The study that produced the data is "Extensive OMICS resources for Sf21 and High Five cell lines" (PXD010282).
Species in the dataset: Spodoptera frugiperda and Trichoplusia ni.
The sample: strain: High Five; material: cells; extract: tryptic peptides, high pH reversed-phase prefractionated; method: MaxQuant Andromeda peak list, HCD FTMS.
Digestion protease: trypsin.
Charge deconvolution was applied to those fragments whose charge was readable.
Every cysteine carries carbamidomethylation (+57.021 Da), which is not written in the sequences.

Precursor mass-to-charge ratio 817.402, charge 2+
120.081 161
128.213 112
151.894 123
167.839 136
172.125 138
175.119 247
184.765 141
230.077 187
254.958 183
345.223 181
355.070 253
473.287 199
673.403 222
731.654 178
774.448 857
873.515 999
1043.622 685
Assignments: y1 at 175.119, b2 at 230.077, y3 at 345.223, y4 at 473.287, y6 at 673.403, y7 at 774.448, y8 at 873.515, y10 at 1043.622
Candidates, best first:
1. DNSNCGLVTSIQGLR (very strong, 99%)
Chemical formula: C65H112N22O25S; Calculated monoisotopic mass: 1632.7890 Da; Share of listed intensity explained: 72%; Backbone bonds with an ion: 8 of 14; Protein match: Uncharacterized protein LOC113507617 (LOC113507617, A0A7E5X1D7); Location: 157-171; Precursor neutral mass: 1632.789 Da